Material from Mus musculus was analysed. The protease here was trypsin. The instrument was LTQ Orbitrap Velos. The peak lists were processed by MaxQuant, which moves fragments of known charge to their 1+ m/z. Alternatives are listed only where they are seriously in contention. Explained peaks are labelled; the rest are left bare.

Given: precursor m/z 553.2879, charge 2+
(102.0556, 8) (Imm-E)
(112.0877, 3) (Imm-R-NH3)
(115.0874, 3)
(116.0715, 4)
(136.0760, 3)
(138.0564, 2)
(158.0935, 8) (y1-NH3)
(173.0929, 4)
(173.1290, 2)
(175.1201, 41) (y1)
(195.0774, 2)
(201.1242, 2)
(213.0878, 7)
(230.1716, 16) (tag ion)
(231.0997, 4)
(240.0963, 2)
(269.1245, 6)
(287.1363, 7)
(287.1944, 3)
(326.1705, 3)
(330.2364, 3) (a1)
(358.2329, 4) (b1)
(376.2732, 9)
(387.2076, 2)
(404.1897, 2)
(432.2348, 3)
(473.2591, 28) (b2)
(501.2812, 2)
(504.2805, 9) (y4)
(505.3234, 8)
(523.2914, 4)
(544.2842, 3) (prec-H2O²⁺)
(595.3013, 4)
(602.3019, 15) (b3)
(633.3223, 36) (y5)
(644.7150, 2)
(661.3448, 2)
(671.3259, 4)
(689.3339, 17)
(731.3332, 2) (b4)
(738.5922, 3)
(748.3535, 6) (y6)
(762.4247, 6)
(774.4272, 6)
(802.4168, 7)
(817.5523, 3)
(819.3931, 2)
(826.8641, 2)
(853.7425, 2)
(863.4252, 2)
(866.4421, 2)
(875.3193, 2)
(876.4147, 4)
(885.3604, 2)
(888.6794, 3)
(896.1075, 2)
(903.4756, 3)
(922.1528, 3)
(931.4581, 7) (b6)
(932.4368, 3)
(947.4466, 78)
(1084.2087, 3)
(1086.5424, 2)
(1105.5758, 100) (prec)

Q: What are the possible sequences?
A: [TMT6plex]-QDEETVR (confidence 0.90)

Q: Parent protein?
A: Switch-associated protein 70 (Swap70, Q6A028), residues 441 to 447.